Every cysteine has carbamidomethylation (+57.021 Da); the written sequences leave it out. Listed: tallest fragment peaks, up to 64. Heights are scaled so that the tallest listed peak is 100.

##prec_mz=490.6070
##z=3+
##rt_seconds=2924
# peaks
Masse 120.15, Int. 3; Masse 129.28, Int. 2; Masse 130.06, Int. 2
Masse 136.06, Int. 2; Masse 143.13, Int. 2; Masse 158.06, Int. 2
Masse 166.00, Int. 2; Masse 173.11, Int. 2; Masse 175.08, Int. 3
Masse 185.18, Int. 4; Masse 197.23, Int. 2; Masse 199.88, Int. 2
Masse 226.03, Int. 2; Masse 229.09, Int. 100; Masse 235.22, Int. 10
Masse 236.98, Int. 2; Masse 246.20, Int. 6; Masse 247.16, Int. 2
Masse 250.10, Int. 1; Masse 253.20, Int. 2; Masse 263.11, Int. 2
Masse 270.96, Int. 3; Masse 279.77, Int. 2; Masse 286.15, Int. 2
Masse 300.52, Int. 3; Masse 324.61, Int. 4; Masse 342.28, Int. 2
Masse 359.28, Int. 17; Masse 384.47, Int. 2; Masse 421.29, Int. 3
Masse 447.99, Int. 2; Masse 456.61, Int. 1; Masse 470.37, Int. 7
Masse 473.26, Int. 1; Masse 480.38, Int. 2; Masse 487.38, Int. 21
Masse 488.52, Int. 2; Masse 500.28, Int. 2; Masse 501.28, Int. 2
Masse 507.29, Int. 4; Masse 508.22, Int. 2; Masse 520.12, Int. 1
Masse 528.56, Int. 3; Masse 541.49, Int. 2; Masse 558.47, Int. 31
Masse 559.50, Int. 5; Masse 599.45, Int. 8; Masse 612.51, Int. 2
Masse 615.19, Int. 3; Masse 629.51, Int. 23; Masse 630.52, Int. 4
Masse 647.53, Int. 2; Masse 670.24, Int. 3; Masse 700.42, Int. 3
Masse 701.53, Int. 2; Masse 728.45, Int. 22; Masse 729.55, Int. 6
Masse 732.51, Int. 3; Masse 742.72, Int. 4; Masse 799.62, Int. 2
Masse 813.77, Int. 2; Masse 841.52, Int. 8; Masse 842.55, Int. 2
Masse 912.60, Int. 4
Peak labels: 246.20 y2 +AR, 359.28 y3 +L, 487.38 y4 +Q, 558.47 y5 +A, 279.77 y5++, 629.51 y6 +A, 599.45 b5, 728.45 b6 +E, 841.52 b7 +L, 421.29 b7++, 912.60 b8 +A, 470.37 y4-NH3, 235.22 y4-H2O++, 488.52 y4 13C, 559.50 y5 13C, 630.52 y6 13C, 729.55 b6 13C, 842.55 b7 13C
Proposed peptides:
* LREEAELAAQLAR (0.99)
Modifications: none
Formula: C62H108N20O21
Theoretical neutral mass: 1468.7998 Da
Mass error: -0.4 ppm
Bond coverage: 7 of 12
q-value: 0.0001
Organism: Methylorubrum extorquens
Precursor neutral mass: 1468.799 Da
Order taken from the database: L1-A5, A12-R13

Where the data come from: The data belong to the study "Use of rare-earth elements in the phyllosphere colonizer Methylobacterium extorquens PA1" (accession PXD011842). organism=Methylorubrum extorquens PA1. Conditions of this sample: strain: PA1; material: bacterial cells. Digestion enzyme: trypsin. Mass spectrometer: Orbitrap Fusion. Fragmentation method: HCD. Fragment m/z values are accurate only to about 0.5.